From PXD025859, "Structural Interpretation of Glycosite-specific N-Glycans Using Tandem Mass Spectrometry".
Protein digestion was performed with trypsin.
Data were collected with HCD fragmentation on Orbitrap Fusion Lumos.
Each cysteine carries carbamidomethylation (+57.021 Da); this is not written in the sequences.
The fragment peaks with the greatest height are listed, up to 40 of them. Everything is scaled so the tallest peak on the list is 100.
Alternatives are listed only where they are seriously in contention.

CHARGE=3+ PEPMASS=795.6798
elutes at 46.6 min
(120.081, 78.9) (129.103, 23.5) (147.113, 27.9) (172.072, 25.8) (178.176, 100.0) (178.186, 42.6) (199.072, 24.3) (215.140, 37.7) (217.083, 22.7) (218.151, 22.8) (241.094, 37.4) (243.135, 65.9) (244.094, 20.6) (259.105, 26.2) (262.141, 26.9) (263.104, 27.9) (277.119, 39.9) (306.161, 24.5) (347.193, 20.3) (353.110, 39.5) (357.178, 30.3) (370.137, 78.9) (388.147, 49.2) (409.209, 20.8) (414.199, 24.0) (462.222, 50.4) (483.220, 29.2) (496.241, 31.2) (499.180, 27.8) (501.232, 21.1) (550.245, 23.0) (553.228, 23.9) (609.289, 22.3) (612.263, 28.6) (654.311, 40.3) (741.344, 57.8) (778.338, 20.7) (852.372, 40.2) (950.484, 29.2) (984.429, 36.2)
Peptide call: FDNQIHEADTTEDQSGTSFDK, fairly confident, 90%
Modified residues: none
Calculated monoisotopic mass: 2384.0040 Da
Bond coverage: 8 of 20
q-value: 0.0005
Measured neutral mass: 2384.018 Da
Explained peaks:
* 147.113 = y1
* 262.141 = y2
* 409.209 = y3
* 496.241 = y4
* 654.311 = y6
* 741.344 = y7
* 984.429 = y9
* 263.104 = b2
* 129.103 = y1-18
* 852.372 = y8-17
* 388.147 = int DQSG
* 120.081 = immonium F